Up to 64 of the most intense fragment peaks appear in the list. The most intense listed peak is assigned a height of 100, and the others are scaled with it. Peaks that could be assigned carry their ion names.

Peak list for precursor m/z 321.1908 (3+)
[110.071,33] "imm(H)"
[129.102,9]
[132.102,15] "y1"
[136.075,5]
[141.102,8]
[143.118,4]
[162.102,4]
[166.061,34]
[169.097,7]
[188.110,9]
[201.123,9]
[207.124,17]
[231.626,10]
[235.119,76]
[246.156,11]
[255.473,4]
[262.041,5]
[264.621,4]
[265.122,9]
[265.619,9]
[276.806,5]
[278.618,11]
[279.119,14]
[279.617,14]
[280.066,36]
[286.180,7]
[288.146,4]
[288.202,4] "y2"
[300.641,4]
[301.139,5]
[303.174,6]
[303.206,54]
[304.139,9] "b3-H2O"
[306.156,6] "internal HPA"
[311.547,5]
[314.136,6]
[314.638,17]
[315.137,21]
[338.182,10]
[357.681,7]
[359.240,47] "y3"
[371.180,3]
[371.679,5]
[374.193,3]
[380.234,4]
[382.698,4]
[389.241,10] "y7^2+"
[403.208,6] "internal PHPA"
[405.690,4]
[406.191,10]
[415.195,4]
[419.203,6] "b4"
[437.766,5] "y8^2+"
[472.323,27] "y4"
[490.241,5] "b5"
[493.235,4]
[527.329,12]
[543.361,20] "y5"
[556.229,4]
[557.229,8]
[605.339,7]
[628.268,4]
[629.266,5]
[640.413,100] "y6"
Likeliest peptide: SPHPAIARL, probability 99%
Calculated mass: 960.5505 Da
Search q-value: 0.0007
Observed mass: 960.551 Da
Residues the ladder does not order: none

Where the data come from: Material from Homo sapiens was analysed. Conditions of this sample: strain: LP-1; material: cell line MHC class I immunopeptides; extract: 50% acetonitrile C18 elution. No protease digestion was performed before the peptides were measured. MS2 spectra: HCD, acquired on Q Exactive.